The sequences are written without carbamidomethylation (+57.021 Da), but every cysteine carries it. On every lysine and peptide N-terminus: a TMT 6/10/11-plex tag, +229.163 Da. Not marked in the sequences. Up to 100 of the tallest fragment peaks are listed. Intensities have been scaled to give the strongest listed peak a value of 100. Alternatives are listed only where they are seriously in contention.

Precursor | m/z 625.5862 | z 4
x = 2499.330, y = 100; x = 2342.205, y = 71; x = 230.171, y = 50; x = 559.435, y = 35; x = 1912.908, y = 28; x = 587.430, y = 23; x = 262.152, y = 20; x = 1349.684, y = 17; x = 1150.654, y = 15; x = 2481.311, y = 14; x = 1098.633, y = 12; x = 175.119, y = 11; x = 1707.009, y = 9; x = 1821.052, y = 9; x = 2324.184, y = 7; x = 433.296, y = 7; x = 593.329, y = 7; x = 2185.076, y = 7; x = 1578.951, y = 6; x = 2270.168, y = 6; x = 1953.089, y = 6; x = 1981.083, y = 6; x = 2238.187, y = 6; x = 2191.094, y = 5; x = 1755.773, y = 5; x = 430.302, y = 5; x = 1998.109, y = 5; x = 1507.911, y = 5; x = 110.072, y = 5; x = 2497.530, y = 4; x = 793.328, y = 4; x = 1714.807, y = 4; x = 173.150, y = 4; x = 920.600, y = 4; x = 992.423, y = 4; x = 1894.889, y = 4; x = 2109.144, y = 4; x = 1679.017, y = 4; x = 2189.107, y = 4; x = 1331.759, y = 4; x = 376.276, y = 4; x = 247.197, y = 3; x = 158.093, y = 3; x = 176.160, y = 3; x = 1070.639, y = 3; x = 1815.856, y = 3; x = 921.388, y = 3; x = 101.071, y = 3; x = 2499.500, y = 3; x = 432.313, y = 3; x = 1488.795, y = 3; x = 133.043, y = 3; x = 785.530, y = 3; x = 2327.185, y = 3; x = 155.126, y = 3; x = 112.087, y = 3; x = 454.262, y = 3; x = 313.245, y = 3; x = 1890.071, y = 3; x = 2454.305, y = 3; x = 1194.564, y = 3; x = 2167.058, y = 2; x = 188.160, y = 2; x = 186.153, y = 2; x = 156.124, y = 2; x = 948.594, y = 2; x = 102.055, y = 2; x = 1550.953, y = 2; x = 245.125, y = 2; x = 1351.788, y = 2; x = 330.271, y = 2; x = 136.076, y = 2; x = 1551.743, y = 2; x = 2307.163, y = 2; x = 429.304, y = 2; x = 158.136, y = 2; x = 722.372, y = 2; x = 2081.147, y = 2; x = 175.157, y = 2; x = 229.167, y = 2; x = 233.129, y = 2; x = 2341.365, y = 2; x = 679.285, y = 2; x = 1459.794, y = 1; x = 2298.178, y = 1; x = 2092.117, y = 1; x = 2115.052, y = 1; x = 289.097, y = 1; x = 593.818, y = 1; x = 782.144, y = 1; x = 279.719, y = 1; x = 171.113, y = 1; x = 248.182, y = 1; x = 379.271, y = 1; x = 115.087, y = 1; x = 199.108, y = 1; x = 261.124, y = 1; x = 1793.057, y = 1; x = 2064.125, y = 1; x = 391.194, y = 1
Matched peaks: 175.119: y1 +R | 262.152: y2 +S | 391.194: y3 +E | 679.285: y5 +CQ | 793.328: y6 +N | 921.388: y7 +Q | 992.423: y8 +A | 1349.684: y9 +K | 1551.743: y11 +SD | 1714.807: y12 +Y | 1815.856: y13 +T | 1912.908: y14 +P | 587.430: b1 +K | 785.530: b3 +PT | 948.594: b4 +Y | 1150.654: b6 +SD | 1507.911: b7 +K | 1578.951: b8 +A | 1707.009: b9 +Q | 1821.052: b10 +N | 1981.083: b11 +C | 2109.144: b12 +Q | 2238.187: b13 +E | 158.093: y1-NH3 | 245.125: y2-NH3 | 1894.889: y14-H2O | 2092.117: b12-NH3 | 559.435: a1 | 920.600: a4 | 1550.953: a8 | 1679.017: a9 | 1793.057: a10 | 1953.089: a11 | 2081.147: a12 | 2499.330: p | 101.071: imm(Q) | 102.055: imm(E) | 112.087: imm(R-NH3) | 133.043: imm(C(cam)) | 136.076: imm(Y) | 230.171: whole tag
ID: KPTYSDKAQNCQESR, very strong, 99%
Modified residues: only the fixed ones
Calculated monoisotopic mass: 2498.3156 Da
Precursor error: +0.0 ppm
Intensity explained: 61%
Backbone bonds with an ion: 13 of 14
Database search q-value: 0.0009
Neutral mass: 2498.316 Da
Residues whose order the peaks leave open: S5-D6

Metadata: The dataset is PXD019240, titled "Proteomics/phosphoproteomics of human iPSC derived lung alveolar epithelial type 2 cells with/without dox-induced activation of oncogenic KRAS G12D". Organism of origin: Homo sapiens. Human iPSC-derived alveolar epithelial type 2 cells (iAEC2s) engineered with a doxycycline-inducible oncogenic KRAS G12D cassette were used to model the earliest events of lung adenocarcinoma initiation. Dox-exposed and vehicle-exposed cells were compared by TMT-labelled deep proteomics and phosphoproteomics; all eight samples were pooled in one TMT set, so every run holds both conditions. Digested with trypsin. Analysis was carried out on Q Exactive HF-X. Peaks come from MaxQuant's processed lists, in which most multiply charged fragments are given as 1+.